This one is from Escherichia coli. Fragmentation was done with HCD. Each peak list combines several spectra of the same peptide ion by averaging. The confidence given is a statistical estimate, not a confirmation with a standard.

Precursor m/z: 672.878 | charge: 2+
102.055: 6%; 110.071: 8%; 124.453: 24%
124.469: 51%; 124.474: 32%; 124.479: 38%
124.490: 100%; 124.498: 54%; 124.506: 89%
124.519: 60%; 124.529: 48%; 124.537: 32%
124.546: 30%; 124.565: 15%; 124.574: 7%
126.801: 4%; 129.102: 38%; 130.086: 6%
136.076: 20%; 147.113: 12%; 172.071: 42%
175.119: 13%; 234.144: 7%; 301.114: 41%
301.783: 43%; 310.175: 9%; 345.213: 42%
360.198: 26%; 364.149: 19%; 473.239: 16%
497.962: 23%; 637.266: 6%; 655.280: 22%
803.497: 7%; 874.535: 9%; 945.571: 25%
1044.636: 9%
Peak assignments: b2 at 172.071; b3 at 301.114; y1-H2O at 129.102; y10 at 945.571; y1 at 147.113; y9 at 874.535; y11 at 1044.636; y2 at 234.144; y8 at 803.497; Imm-E at 102.055; y1-NH3 at 130.086
Call: NGEVAATKVGALSK
Confidence: 99%
Also possible: none in contention
Modifications: none; Chemical formula: C57H101N17O20; Monoisotopic mass: 1343.7409 Da; Bonds covered: 7 of 13; Protein's organism: Escherichia coli